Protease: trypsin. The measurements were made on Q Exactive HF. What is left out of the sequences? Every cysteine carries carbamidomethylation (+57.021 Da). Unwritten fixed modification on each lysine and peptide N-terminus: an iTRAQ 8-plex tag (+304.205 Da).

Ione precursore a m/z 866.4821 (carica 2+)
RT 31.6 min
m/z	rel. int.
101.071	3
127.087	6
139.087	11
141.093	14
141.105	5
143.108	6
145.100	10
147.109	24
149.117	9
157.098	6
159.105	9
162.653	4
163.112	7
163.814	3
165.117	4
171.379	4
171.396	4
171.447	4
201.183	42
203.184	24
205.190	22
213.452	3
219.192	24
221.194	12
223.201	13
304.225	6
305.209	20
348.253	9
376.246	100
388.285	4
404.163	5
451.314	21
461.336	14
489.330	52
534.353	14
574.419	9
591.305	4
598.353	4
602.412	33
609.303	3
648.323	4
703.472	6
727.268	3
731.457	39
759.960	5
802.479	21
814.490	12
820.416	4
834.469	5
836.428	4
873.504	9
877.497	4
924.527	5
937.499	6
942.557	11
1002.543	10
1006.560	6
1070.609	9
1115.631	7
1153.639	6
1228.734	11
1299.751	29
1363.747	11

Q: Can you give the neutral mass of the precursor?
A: 1730.950 Da, from (m/z − 1.00728) × 2.

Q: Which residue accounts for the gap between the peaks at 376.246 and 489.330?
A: Between the peaks lies a gap of 113.084, matching leucine or isoleucine (L/I), for which the residue mass is 113.084.

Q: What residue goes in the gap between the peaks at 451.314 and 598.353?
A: Peak-to-peak difference 147.039; matches methionine (M) with oxidation, residue mass 147.035.

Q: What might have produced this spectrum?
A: ALLEM[Oxidation]QQM[Oxidation]K
Conf.: 99%

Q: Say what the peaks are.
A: 101.071 = Imm-Q, 305.209 = whole tag, 348.253 = a1, 376.246 = b1, 451.314 = y1, 461.336 = a2, 489.330 = b2, 534.353 = y2-CH4SO, 574.419 = a3, 598.353 = y2, 602.412 = b3, 731.457 = b4, 814.490 = b5-CH4SO, 937.499 = y5-CH4SO, 1006.560 = b6, 1070.609 = b7-CH4SO

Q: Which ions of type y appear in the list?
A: y1 and y2.

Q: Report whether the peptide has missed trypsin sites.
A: No missed sites.